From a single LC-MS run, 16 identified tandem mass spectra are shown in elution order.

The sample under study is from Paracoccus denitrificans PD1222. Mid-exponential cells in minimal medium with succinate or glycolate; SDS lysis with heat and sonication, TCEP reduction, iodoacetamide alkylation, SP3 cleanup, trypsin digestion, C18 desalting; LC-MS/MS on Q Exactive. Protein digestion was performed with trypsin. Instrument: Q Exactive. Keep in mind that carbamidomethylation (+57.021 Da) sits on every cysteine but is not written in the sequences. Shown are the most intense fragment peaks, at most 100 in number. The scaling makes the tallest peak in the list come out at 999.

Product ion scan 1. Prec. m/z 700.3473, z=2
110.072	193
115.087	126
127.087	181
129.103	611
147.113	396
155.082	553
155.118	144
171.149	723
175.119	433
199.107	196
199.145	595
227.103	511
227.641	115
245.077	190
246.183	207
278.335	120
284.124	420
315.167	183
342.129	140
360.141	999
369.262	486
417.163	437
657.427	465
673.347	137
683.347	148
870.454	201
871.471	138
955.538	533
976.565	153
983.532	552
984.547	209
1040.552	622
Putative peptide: IVRPEQM[Oxidation]IGPED 0.90
Bond coverage: 4 of 11
Measured neutral mass: 1398.680 Da
Explained peaks:
360.141 → y3 +PED
417.163 → y4 +G
369.262 → b3 +IVR
870.454 → b7
983.532 → b8 +I
1040.552 → b9 +G
245.077 → y2-H2O
342.129 → y3-H2O
976.565 → b9-CH4SO
955.538 → a8
284.124 → internal GPE

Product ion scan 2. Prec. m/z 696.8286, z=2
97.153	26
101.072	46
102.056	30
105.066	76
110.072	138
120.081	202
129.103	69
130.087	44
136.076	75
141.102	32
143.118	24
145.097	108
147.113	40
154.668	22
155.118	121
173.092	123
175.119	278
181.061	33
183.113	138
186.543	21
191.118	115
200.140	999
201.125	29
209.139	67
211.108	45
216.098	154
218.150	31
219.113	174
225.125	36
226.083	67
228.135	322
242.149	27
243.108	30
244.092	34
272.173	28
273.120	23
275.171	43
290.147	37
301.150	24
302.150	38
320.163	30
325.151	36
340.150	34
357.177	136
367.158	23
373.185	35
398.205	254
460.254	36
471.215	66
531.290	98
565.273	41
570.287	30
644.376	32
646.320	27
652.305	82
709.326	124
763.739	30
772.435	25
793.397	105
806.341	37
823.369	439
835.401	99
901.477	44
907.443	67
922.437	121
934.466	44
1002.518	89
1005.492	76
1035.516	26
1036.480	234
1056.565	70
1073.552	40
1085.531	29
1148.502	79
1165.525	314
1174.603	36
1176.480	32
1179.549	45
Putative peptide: NIENVNGSGFADR 0.99
Bond coverage: 9 of 12
Measured neutral mass: 1391.643 Da
Explained peaks:
175.119 → y1 +R
290.147 → y2 +D
565.273 → y5 +GFA
652.305 → y6 +S
709.326 → y7 +G
823.369 → y8 +N
922.437 → y9 +V
1036.480 → y10 +N
1165.525 → y11 +E
228.135 → b2 +NI
357.177 → b3 +E
471.215 → b4 +N
570.287 → b5 +V
273.120 → y2-NH3
806.341 → y8-NH3
1148.502 → y11-NH3
211.108 → b2-NH3
340.150 → b3-NH3
200.140 → a2
191.118 → internal FA-CO
216.098 → internal EN-CO
219.113 → internal FA
226.083 → internal EN-H2O
244.092 → internal EN
102.056 → imm E
120.081 → imm F

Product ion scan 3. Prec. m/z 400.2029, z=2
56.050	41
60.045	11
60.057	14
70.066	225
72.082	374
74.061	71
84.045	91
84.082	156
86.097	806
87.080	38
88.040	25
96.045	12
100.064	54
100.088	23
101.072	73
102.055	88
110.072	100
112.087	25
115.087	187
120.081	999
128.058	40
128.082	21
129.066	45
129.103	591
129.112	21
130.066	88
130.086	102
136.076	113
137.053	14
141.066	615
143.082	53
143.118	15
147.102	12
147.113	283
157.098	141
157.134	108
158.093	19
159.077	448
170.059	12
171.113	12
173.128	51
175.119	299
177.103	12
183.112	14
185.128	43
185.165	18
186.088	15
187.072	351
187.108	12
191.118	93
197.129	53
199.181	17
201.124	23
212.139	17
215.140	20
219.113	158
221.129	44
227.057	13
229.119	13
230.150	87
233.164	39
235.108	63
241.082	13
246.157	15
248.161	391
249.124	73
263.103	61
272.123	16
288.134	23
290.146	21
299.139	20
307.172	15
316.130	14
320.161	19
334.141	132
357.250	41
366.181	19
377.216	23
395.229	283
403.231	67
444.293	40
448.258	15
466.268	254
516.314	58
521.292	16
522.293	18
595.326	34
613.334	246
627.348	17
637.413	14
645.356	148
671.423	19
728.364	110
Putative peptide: ADFAFTK 0.99
Bond coverage: 6 of 6
Measured neutral mass: 798.391 Da
Explained peaks:
147.113 → y1 +K
248.161 → y2 +T
395.229 → y3 +F
466.268 → y4 +A
613.334 → y5 +F
307.172 → y5 2+
728.364 → y6 +D
187.072 → b2 +AD
334.141 → b3 +F
129.103 → y1-H2O
130.086 → y1-NH3
230.150 → y2-H2O
377.216 → y3-H2O
448.258 → y4-H2O
595.326 → y5-H2O
316.130 → b3-H2O
159.077 → a2
320.161 → internal AFT
366.181 → internal FAF
74.061 → imm T
84.082 → imm K-NH3
88.040 → imm D
120.081 → imm F

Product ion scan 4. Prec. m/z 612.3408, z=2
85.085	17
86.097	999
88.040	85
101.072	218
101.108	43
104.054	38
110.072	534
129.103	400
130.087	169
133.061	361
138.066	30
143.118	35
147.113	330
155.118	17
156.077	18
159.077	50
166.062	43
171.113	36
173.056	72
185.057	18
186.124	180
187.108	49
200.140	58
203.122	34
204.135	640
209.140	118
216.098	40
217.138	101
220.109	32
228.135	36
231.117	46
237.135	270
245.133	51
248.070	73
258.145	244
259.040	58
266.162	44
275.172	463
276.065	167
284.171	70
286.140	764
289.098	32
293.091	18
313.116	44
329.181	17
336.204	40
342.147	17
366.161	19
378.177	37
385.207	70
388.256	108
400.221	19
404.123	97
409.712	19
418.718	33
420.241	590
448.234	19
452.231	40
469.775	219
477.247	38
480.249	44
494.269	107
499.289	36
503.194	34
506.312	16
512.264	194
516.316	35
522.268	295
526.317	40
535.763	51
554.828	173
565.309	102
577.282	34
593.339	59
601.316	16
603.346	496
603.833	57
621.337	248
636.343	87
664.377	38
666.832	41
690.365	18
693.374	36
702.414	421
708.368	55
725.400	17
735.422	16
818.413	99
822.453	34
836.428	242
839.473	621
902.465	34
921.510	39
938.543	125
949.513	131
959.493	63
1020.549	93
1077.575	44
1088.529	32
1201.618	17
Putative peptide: DGLVHVSQIAGK 0.99
Bond coverage: 11 of 11
Measured neutral mass: 1222.667 Da
Explained peaks:
147.113 → y1 +K
204.135 → y2 +G
275.172 → y3 +A
388.256 → y4 +I
516.316 → y5 +Q
603.346 → y6 +S
702.414 → y7 +V
839.473 → y8 +H
420.241 → y8 2+
938.543 → y9 +V
469.775 → y9 2+
526.317 → y10 2+ +L
554.828 → y11 2+ +G
173.056 → b2 +DG
286.140 → b3 +L
385.207 → b4 +V
522.268 → b5 +H
621.337 → b6 +V
708.368 → b7 +S
836.428 → b8 +Q
418.718 → b8 2+
949.513 → b9 +I
1020.549 → b10 +A
1077.575 → b11 +G
129.103 → y1-H2O
130.087 → y1-NH3
186.124 → y2-H2O
187.108 → y2-NH3
499.289 → y5-NH3
822.453 → y8-NH3
921.510 → y9-NH3
690.365 → b7-H2O
818.413 → b8-H2O
409.712 → b8-H2O 2+
88.040 → a1
258.145 → a3
494.269 → a5
593.339 → a6
603.833 → p-NH3 2+
143.118 → internal GL-CO
171.113 → internal GL
209.140 → internal VH-CO
216.098 → internal SQ
237.135 → internal VH
329.181 → internal SQI
336.204 → internal VHV
400.221 → internal SQIA
86.097 → imm L/I
101.072 → imm Q
101.108 → imm K
110.072 → imm H

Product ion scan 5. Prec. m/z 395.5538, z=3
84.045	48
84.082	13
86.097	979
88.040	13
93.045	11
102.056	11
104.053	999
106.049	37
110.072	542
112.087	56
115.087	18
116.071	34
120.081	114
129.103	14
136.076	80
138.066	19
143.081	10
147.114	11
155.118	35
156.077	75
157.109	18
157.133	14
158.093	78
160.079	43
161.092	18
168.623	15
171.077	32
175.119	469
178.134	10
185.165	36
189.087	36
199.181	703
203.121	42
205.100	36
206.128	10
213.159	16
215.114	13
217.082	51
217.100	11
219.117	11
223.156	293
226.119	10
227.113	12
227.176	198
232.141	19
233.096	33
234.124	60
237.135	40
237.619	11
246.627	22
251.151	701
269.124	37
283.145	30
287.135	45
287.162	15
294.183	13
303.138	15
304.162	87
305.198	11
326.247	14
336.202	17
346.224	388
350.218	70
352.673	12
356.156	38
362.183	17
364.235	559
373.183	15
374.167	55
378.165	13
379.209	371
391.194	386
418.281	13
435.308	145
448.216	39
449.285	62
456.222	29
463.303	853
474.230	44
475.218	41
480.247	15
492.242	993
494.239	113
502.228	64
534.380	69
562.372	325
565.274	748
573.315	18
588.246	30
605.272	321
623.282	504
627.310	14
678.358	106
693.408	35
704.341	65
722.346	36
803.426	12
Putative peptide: HLLVVMTSER 0.99
Bond coverage: 8 of 9
Measured neutral mass: 1183.640 Da
Explained peaks:
175.119 → y1 +R
304.162 → y2 +E
391.194 → y3 +S
492.242 → y4 +T
246.627 → y4 2+
623.282 → y5 +M
722.346 → y6 +V
251.151 → b2 +HL
364.235 → b3 +L
463.303 → b4 +V
562.372 → b5 +V
693.408 → b6 +M
157.109 → y1-H2O
158.093 → y1-NH3
287.135 → y2-NH3
373.183 → y3-H2O
374.167 → y3-NH3
474.230 → y4-H2O
475.218 → y4-NH3
237.619 → y4-H2O 2+
605.272 → y5-H2O
303.138 → y5-H2O 2+
704.341 → y6-H2O
352.673 → y6-H2O 2+
346.224 → b3-H2O
223.156 → a2
435.308 → a4
534.380 → a5
161.092 → internal TS-CO
171.077 → internal TS-H2O
185.165 → internal LV-CO
189.087 → internal TS
199.181 → internal LL-CO
205.100 → internal MT-CO
213.159 → internal LV
217.082 → internal SE
227.176 → internal LL
233.096 → internal MT
326.247 → internal LLV
84.045 → imm E-H2O
86.097 → imm L/I
102.056 → imm E
104.053 → imm M
110.072 → imm H
112.087 → imm R-NH3

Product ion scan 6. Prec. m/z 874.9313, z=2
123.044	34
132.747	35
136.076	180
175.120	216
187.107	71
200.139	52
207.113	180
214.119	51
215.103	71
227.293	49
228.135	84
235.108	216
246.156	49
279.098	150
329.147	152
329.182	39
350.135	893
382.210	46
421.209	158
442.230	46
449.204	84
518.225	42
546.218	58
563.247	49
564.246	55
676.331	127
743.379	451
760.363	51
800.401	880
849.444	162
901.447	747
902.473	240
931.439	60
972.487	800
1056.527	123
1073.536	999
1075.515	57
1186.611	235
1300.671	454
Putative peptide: AYDVNLTATGPGNTQAR 0.99
Bond coverage: 11 of 16
Measured neutral mass: 1747.848 Da
Explained peaks:
175.120 → y1 +R
246.156 → y2 +A
743.379 → y7
800.401 → y8 +G
901.447 → y9 +T
972.487 → y10 +A
1073.536 → y11 +T
1186.611 → y12 +L
1300.671 → y13 +N
235.108 → b2 +AY
350.135 → b3 +D
449.204 → b4 +V
563.247 → b5 +N
676.331 → b6 +L
546.218 → b5-NH3
207.113 → a2
421.209 → a4
187.107 → internal DV-CO
200.139 → internal NL-CO
214.119 → internal VN
215.103 → internal DV
228.135 → internal NL
279.098 → internal YD
329.147 → internal DVN
329.182 → internal NLT
442.230 → internal DVNL
136.076 → imm Y

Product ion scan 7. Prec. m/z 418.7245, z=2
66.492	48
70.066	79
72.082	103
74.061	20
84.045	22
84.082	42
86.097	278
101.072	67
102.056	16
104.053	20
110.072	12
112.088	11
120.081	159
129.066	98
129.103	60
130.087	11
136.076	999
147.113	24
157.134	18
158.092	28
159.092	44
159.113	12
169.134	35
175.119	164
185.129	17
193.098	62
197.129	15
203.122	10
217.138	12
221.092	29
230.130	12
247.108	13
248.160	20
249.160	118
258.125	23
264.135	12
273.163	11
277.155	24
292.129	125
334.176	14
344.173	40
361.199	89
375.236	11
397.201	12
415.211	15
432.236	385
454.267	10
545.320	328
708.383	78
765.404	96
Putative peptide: AGYLAWR 0.99
Bond coverage: 6 of 6
Measured neutral mass: 835.434 Da
Explained peaks:
175.119 → y1 +R
361.199 → y2 +W
432.236 → y3 +A
545.320 → y4 +L
273.163 → y4 2+
708.383 → y5 +Y
765.404 → y6 +G
129.066 → b2 +AG
292.129 → b3 +Y
158.092 → y1-NH3
344.173 → y2-NH3
415.211 → y3-NH3
101.072 → a2
264.135 → a3
157.134 → internal LA-CO
185.129 → internal LA
193.098 → internal GY-CO
221.092 → internal GY
230.130 → internal AW-CO
249.160 → internal YL-CO
258.125 → internal AW
277.155 → internal YL
334.176 → internal GYL
86.097 → imm L/I
112.088 → imm R-NH3
136.076 → imm Y
159.092 → imm W

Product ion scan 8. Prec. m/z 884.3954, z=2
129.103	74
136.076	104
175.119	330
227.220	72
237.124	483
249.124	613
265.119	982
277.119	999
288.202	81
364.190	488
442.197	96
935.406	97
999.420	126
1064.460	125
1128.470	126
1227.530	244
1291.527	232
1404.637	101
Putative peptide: TYVIYEGM[Oxidation]YDINDR 0.90
Bond coverage: 6 of 13
Measured neutral mass: 1766.776 Da
Explained peaks:
175.119 → y1 +R
999.420 → y8
1128.470 → y9 +E
1291.527 → y10 +Y
265.119 → b2 +TY
364.190 → b3 +V
1064.460 → y9-CH4SO
1227.530 → y10-CH4SO
237.124 → a2
136.076 → imm Y

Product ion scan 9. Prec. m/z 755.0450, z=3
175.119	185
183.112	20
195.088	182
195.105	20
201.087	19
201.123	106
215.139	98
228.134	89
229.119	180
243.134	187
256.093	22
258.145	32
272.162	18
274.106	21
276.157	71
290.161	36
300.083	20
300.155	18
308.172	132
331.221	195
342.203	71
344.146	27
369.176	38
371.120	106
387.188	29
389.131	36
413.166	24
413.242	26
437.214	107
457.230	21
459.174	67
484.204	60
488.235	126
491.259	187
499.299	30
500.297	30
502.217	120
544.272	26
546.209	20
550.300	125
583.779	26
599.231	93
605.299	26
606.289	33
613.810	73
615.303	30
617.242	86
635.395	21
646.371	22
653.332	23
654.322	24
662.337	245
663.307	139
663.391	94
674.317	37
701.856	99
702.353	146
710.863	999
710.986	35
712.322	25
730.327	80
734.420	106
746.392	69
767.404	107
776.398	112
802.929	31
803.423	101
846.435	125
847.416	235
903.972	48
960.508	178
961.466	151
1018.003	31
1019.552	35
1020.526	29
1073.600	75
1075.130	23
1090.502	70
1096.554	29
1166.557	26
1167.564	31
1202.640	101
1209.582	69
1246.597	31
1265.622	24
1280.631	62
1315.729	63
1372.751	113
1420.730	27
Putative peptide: IDIDDSALPPPSPEIEQDRR 0.99
Bond coverage: 11 of 19
Measured neutral mass: 2262.113 Da
Explained peaks:
175.119 → y1 +R
331.221 → y2 +R
613.810 → y10 2+
662.337 → y11 2+ +P
1420.730 → y12 +P
710.863 → y12 2+
767.404 → y13 2+ +L
802.929 → y14 2+ +A
846.435 → y15 2+ +S
961.466 → y17 2+ +DD
1018.003 → y18 2+ +I
229.119 → b2 +ID
342.203 → b3 +I
457.230 → b4 +D
730.327 → b7 +DSA
1209.582 → y10-NH3
605.299 → y10-NH3 2+
653.332 → y11-H2O 2+
701.856 → y12-H2O 2+
702.353 → y12-NH3 2+
712.322 → b7-H2O
201.123 → a2
215.139 → internal EI-CO
243.134 → internal EI
256.093 → internal DSA-H2O
272.162 → internal SAL
274.106 → internal DSA
344.146 → internal DID
387.188 → internal DSAL
389.131 → internal DDSA
459.174 → internal DIDD

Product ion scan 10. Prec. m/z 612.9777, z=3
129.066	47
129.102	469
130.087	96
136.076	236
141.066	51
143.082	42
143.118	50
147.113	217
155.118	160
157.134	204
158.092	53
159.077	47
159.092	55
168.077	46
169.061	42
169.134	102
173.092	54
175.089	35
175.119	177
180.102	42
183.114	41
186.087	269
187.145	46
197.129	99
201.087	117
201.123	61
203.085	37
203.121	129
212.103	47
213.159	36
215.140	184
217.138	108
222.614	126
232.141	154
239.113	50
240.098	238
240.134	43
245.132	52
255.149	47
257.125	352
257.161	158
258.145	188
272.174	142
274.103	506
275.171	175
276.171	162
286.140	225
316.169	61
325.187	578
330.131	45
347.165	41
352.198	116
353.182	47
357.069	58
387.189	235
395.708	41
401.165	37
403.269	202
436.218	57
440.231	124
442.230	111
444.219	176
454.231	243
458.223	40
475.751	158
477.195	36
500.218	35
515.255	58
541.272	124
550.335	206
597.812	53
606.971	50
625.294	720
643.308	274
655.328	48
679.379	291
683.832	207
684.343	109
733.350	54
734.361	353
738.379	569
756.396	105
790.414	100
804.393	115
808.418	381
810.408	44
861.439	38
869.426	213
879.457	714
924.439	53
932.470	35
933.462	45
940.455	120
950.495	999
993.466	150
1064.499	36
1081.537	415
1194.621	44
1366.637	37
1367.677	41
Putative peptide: QGAITGDLMAAEEFKQK 0.99
Bond coverage: 15 of 16
Measured neutral mass: 1835.911 Da
Explained peaks:
147.113 → y1 +K
275.171 → y2 +Q
403.269 → y3 +K
550.335 → y4 +F
679.379 → y5 +E
808.418 → y6 +E
879.457 → y7 +A
440.231 → y7 2+
950.495 → y8 +A
475.751 → y8 2+
1081.537 → y9 +M
541.272 → y9 2+
1194.621 → y10 +L
597.812 → y10 2+
655.328 → y11 2+ +D
683.832 → y12 2+ +G
734.361 → y13 2+ +T
186.087 → b2 +QG
257.125 → b3 +A
643.308 → b7
756.396 → b8 +L
129.102 → y1-H2O
130.087 → y1-NH3
257.161 → y2-H2O
258.145 → y2-NH3
790.414 → y6-H2O
395.708 → y6-H2O 2+
861.439 → y7-H2O
933.462 → y8-NH3
1064.499 → y9-NH3
168.077 → b2-H2O
169.061 → b2-NH3
239.113 → b3-H2O
240.098 → b3-NH3
352.198 → b4-H2O
353.182 → b4-NH3
454.231 → b5-NH3
625.294 → b7-H2O
738.379 → b8-H2O
869.426 → b9-H2O
940.455 → b10-H2O
158.092 → a2
606.971 → p-H2O 3+
129.066 → internal GA
141.066 → internal TG-H2O
143.082 → internal AA
159.077 → internal TG
173.092 → internal AE-CO
175.089 → internal MA-CO
187.145 → internal IT-CO
197.129 → internal IT-H2O
201.087 → internal AE
203.085 → internal MA
215.140 → internal IT
217.138 → internal LM-CO
245.132 → internal LM
274.103 → internal TGD
276.171 → internal FK
286.140 → internal GDL
316.169 → internal LMA
330.131 → internal AEE
387.189 → internal ITGD
401.165 → internal AAEE
477.195 → internal AEEF

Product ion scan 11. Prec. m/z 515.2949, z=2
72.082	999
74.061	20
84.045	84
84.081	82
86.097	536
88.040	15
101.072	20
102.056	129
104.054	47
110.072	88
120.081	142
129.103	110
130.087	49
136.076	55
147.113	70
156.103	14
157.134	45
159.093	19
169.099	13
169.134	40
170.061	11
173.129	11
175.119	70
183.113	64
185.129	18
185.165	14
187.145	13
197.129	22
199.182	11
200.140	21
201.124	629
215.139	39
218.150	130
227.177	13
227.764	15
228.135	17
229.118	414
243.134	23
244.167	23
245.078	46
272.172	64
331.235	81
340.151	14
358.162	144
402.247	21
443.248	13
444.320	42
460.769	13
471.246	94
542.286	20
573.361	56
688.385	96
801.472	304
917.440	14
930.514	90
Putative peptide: VELDELLAK 0.99
Bond coverage: 8 of 8
Measured neutral mass: 1028.575 Da
Explained peaks:
147.113 → y1 +K
218.150 → y2 +A
331.235 → y3 +L
444.320 → y4 +L
573.361 → y5 +E
688.385 → y6 +D
801.472 → y7 +L
930.514 → y8 +E
229.118 → b2 +VE
129.103 → y1-H2O
130.087 → y1-NH3
200.140 → y2-H2O
201.124 → a2
157.134 → internal LA-CO
185.129 → internal LA
199.182 → internal LL-CO
215.139 → internal EL-CO
227.177 → internal LL
243.134 → internal EL
245.078 → internal DE
340.151 → internal ELD-H2O
358.162 → internal ELD
471.246 → internal LDEL
72.082 → imm V
84.045 → imm E-H2O
84.081 → imm K-NH3
86.097 → imm L/I
88.040 → imm D
102.056 → imm E

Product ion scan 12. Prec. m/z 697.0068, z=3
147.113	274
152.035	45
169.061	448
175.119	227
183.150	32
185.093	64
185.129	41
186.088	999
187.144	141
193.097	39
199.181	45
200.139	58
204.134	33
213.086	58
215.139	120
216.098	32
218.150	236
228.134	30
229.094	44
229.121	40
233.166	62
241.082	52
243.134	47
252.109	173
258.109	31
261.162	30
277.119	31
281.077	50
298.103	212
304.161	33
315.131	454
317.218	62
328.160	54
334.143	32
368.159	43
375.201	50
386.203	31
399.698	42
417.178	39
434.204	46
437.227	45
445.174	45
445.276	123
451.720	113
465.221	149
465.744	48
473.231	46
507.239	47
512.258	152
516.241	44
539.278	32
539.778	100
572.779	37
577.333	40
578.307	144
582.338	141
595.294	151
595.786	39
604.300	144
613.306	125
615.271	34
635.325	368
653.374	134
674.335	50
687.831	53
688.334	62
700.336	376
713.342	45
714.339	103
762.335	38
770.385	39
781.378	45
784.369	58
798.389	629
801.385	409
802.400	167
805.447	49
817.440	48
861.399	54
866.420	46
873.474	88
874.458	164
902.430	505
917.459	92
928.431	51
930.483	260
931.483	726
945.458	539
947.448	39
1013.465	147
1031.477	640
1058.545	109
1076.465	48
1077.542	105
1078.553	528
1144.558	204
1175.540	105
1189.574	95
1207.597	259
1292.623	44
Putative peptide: HNNVLGYFIETTSTHAER 0.99
Bond coverage: 15 of 17
Measured neutral mass: 2087.999 Da
Explained peaks:
175.119 → y1 +R
304.161 → y2 +E
375.201 → y3 +A
512.258 → y4 +H
613.306 → y5 +T
700.336 → y6 +S
801.385 → y7 +T
902.430 → y8 +T
451.720 → y8 2+
1031.477 → y9 +E
516.241 → y9 2+
1144.558 → y10 +I
572.779 → y10 2+
252.109 → b2 +HN
465.221 → b4 +NV
578.307 → b5 +L
635.325 → b6 +G
798.389 → b7 +Y
399.698 → b7 2+
945.458 → b8 +F
473.231 → b8 2+
1058.545 → b9 +I
595.294 → y5-H2O
1013.465 → y9-H2O
507.239 → y9-H2O 2+
928.431 → b8-NH3
437.227 → a4
917.459 → a8
215.139 → internal IE-CO
229.094 → internal NN
243.134 → internal IE
328.160 → internal NNV
368.159 → internal GYF

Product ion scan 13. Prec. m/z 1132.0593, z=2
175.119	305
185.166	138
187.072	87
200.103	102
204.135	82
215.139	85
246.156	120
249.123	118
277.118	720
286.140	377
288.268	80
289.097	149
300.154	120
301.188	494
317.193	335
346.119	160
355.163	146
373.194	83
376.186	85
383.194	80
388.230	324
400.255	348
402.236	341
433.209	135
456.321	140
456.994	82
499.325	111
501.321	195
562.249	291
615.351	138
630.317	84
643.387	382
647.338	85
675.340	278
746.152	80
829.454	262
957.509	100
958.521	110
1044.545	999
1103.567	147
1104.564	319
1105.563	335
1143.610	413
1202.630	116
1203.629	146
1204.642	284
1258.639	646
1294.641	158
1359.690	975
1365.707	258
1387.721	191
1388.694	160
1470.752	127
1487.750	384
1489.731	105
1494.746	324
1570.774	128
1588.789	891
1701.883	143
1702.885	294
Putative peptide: FEVGEITQTDVSQADAALAAAR 0.99
Bond coverage: 18 of 21
Measured neutral mass: 2262.104 Da
Explained peaks:
175.119 → y1 +R
246.156 → y2 +A
317.193 → y3 +A
388.230 → y4 +A
501.321 → y5 +L
643.387 → y7 +AA
829.454 → y9 +AD
957.509 → y10 +Q
1044.545 → y11 +S
1143.610 → y12 +V
1258.639 → y13 +D
1359.690 → y14 +T
1487.750 → y15 +Q
1588.789 → y16 +T
1701.883 → y17 +I
277.118 → b2 +FE
376.186 → b3 +V
433.209 → b4 +G
562.249 → b5 +E
675.340 → b6 +I
1570.774 → y16-H2O
249.123 → a2
647.338 → a6
187.072 → internal GE
200.103 → internal QA
215.139 → internal IT
286.140 → internal EVG
300.154 → internal GEI
958.521 → y10 13C

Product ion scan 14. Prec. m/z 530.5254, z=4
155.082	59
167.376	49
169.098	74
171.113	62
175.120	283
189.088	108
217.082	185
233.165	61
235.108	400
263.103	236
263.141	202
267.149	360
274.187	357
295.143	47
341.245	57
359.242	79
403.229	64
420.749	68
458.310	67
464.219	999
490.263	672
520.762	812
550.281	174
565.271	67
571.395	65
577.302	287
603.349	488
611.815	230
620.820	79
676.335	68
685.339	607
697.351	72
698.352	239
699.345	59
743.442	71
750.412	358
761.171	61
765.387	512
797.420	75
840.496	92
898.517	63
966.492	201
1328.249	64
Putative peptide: RRPDAESDLISEFLSEVR 0.99
Bond coverage: 10 of 17
Measured neutral mass: 2118.072 Da
Explained peaks:
175.120 → y1 +R
274.187 → y2 +V
403.229 → y3 +E
490.263 → y4 +S
603.349 → y5 +L
750.412 → y6 +F
966.492 → y8 +SE
464.219 → b8 2+
520.762 → b9 2+ +L
577.302 → b10 2+ +I
620.820 → b11 2+ +S
685.339 → b12 2+ +E
611.815 → b11-H2O 2+
676.335 → b12-H2O 2+
189.088 → internal ES-CO
217.082 → internal ES
Probable second peptide in the scan: AVELPALGPGDLVALR [z=3] - b2 171.113, y3 359.242, y4 458.310, y5 571.395, y7 743.442, y8 840.496

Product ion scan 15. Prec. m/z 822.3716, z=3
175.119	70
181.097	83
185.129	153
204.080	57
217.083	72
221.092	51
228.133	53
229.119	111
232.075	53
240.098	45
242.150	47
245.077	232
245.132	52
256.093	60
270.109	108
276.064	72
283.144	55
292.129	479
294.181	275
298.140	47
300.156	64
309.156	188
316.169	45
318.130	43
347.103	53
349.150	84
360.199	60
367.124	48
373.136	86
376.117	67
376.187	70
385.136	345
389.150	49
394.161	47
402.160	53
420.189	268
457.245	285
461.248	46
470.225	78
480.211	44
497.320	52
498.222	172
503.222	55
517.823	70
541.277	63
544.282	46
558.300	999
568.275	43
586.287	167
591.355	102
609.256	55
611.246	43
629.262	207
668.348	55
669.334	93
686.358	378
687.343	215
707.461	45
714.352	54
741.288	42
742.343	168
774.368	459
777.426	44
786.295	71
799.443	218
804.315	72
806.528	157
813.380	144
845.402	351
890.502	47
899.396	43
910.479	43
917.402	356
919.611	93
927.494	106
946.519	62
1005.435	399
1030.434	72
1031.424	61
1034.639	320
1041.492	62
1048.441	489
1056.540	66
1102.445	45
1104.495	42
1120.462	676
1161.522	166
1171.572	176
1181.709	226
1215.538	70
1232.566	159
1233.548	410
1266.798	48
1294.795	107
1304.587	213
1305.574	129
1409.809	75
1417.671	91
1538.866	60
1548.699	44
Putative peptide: AGYQPGDDIMLALDCASTEYFK 0.99
Bond coverage: 14 of 21
Measured neutral mass: 2464.093 Da
Explained peaks:
294.181 → y2 +FK
457.245 → y3 +Y
586.287 → y4 +E
774.368 → y6 +ST
845.402 → y7 +A
1005.435 → y8 +C
503.222 → y8 2+
1120.462 → y9 +D
1233.548 → y10 +L
1304.587 → y11 +A
1417.671 → y12 +L
1548.699 → y13 +M
292.129 → b3 +AGY
420.189 → b4 +Q
804.315 → b8
917.402 → b9 +I
1048.441 → b10 +M
1161.522 → b11 +L
1232.566 → b12 +A
568.275 → y4-H2O
1102.445 → y9-H2O
899.396 → b9-H2O
1030.434 → b10-H2O
1031.424 → b10-NH3
1215.538 → b12-NH3
185.129 → internal LA
204.080 → internal CA-CO
221.092 → internal GY
229.119 → internal DI
232.075 → internal CA
245.132 → internal IM
270.109 → internal PGD
276.064 → internal DC
300.156 → internal ALD
316.169 → internal MLA
318.130 → internal STE
347.103 → internal DCA
349.150 → internal GYQ
385.136 → internal PGDD
389.150 → internal LDC
394.161 → internal TEY
498.222 → internal PGDDI
629.262 → internal PGDDIM
Probable second peptide in the scan: LNIRPLVLDFIDEQLQPTGQR [z=3] - y1 175.119, b2 228.133, y3 360.199, y4 461.248, b4 497.320, y5 558.300, y6 686.358, b6 707.461, y7 799.443, b7 806.528, b8 919.611, b9 1034.639, y9 1056.540, y10 1171.572, b10 1181.709, b11 1294.795, b12 1409.809, b13 1538.866

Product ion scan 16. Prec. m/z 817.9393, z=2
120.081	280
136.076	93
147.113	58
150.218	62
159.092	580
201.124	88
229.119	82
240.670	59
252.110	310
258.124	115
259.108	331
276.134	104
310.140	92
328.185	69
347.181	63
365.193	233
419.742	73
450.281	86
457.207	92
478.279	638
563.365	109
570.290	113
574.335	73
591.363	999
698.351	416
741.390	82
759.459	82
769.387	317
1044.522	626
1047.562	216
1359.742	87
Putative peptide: HNLLIPPDFLQAWA 0.90
Bond coverage: 6 of 13
Measured neutral mass: 1633.864 Da
Explained peaks:
276.134 → y2 +WA
1044.522 → y9
252.110 → b2 +HN
365.193 → b3 +L
478.279 → b4 +L
591.363 → b5 +I
1047.562 → b9
1359.742 → b12 +LQA
258.124 → y2-H2O
347.181 → b3-H2O
574.335 → b5-NH3
450.281 → a4
563.365 → a5
310.140 → internal PPD
457.207 → internal PPDF
570.290 → internal PPDFL
698.351 → internal PPDFLQ
120.081 → imm F
159.092 → imm W